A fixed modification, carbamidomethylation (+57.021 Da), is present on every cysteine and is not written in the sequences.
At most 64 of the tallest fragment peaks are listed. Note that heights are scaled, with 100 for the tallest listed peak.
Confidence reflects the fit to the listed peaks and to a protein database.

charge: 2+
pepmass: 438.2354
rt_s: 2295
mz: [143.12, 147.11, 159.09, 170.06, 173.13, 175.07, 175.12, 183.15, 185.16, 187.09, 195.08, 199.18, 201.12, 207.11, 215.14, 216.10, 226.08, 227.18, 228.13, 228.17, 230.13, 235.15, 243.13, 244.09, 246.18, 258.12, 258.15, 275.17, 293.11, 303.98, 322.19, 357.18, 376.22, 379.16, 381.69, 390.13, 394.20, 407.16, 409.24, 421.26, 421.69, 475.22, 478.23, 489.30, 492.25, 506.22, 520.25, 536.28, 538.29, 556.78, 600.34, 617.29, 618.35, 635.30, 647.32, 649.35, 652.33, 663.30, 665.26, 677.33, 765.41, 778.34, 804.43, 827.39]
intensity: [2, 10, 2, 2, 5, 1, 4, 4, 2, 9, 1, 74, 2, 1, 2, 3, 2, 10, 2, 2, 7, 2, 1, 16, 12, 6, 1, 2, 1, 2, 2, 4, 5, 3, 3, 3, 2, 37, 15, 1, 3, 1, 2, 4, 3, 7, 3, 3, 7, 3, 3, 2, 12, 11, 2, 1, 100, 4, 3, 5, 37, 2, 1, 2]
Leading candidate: AWEITQK
Estimated probability: 0.90
Runners-up: n/a
Modified residues: none
Formula: C40H62N10O12
Calculated monoisotopic mass: 874.4549 Da
Precursor mass error: +1.6 ppm
Matched intensity: 11%
Bond coverage: 6 of 6
Source protein: Glycogen phosphorylase, liver form (PYGL, Q0VCM4)
Protein's organism: Bos taurus
Order not fixed by the main ion series: none
Assignments: 147.11 (y1), 159.09 (immonium W), 230.13 (a2), 258.12 (b2), 258.15 (y2-NH3), 275.17 (y2), 376.22 (y3), 394.20 (y6-NH3 2+), 489.30 (y4), 600.34 (y5-H2O), 618.35 (y5), 804.43 (y6)

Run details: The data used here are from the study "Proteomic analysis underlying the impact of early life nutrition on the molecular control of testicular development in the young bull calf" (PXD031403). Derived from Bos taurus. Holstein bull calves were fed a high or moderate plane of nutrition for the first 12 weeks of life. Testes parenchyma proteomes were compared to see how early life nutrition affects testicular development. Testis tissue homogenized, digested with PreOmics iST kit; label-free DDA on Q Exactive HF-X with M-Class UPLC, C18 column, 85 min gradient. Conditions of this sample: material: testes parenchyma. The sample was digested using trypsin. The peptide ions were fragmented by HCD.